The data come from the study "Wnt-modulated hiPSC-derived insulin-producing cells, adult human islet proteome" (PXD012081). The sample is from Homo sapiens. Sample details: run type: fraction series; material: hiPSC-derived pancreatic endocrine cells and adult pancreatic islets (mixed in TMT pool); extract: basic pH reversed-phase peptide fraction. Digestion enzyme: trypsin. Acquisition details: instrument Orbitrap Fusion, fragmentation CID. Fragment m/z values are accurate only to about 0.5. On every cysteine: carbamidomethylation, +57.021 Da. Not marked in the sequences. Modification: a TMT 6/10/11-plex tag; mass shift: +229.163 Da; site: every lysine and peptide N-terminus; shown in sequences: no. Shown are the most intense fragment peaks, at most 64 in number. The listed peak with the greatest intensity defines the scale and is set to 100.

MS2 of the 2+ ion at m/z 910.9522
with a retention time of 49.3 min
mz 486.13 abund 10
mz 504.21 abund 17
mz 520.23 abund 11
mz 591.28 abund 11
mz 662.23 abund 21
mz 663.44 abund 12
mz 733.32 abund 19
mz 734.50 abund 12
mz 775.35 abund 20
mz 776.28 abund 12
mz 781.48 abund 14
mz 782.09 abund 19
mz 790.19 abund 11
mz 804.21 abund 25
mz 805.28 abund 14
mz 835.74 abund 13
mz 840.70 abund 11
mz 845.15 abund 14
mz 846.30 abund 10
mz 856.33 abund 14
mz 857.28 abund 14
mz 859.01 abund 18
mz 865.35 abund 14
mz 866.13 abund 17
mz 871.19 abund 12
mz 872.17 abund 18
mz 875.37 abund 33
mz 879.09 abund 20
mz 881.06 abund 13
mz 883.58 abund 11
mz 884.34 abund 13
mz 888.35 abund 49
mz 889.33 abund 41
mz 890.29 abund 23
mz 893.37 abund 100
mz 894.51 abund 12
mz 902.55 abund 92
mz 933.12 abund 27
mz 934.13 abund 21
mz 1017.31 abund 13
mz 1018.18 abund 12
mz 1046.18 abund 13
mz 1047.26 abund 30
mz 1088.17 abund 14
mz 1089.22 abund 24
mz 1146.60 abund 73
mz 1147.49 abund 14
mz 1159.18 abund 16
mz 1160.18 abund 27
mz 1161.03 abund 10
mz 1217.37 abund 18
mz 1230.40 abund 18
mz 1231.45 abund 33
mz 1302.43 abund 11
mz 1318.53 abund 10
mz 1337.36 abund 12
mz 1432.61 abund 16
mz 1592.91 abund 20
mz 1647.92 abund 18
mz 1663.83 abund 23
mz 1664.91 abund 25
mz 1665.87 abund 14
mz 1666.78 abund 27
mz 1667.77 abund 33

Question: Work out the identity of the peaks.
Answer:
- 888.35: y8
- 933.12: b6
- 804.21: b5
- 662.23: y6
- 775.35: y7
- 733.32: b4
- 1230.40: b9
- 504.21: b2
- 805.28: b5 M+1
- 1017.31: y9
- 591.28: y5
- 520.23: y4
- 486.13: b2-H2O

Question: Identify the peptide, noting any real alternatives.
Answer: CNTQAELLAAGCQR
Est. probability: 99%

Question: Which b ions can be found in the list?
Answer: b2, b4, b5, b6 and b9.

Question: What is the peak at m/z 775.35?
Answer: Assignment for m/z 775.35: y7, i.e. the last 7 residues (LAAGCQR), charge 1+.

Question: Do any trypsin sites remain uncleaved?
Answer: Missed cleavages: none.

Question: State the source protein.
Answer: Integrin beta-4 (ITGB4, P16144), residues 61 to 74.